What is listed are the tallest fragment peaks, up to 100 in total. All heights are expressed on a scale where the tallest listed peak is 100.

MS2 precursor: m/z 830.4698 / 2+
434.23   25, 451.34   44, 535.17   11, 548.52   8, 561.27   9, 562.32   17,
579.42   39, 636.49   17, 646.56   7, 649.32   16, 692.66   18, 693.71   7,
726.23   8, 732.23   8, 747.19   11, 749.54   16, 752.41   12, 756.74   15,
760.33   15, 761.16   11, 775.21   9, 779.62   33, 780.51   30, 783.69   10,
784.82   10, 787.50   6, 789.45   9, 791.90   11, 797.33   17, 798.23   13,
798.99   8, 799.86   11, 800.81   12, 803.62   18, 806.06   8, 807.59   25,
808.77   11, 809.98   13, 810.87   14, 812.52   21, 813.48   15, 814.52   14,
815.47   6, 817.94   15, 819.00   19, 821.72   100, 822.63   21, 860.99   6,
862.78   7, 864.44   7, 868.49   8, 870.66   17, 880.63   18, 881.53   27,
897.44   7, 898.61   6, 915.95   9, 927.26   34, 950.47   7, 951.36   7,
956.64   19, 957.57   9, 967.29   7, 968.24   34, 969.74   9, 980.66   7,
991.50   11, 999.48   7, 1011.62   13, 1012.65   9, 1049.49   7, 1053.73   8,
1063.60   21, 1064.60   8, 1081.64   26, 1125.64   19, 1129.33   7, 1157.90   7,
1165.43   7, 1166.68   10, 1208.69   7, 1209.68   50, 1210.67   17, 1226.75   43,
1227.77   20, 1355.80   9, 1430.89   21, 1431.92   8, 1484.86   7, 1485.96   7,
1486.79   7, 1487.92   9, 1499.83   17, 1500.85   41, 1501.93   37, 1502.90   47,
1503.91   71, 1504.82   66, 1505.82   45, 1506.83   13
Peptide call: [+304.2071]-ETNMTSLQK[+304.2071]
Certainty: 99%
Chemical formula: C58[13C]14H124N14[15N]4O23S; Calculated monoisotopic mass: 1658.9159 Da; Precursor mass error: +5.5 ppm; Explained intensity: 33%; Bonds covered: 8 of 8; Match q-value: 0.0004; Protein: A-kinase anchor protein 9 (AKAP9, Q99996); Observed mass: 1658.925 Da
Peak identities: y(1) at 451.34, y(2) at 579.42, y(3) at 692.66, y(4) at 779.62, y(5) at 880.63, y(6) at 1011.62, y(7) at 1125.64, y(8) at 1226.75, b(1) at 434.23, b(3) at 649.32, b(5) at 881.53, b(7) at 1081.64, b(8) at 1209.68, y(8)-H2O at 1208.69, b(5)-NH3 at 864.44, b(6)-H2O at 950.47, b(7)-H2O at 1063.60, a(4) at 752.41, prec-H2O++ at 821.72, y(3) isotope at 693.71, y(6) isotope at 1012.65, b(8) isotope at 1210.67, y(8) isotope at 1227.77

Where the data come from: The biological material was derived from Homo sapiens. Sample details: strain: HEK293A; material: cells; extract: streptavidin pulldown of biotinylated proteins; multiplexed conditions: Galphaq(Q209L)-TurboID, Galphaq(wild type)-TurboID, TurboID-CaaX control. Digestion enzyme: trypsin. The peptide ions were fragmented by CID; the mass spectrometer was Orbitrap Fusion. Low-resolution MS/MS; allow 0.5 m/z on fragment masses.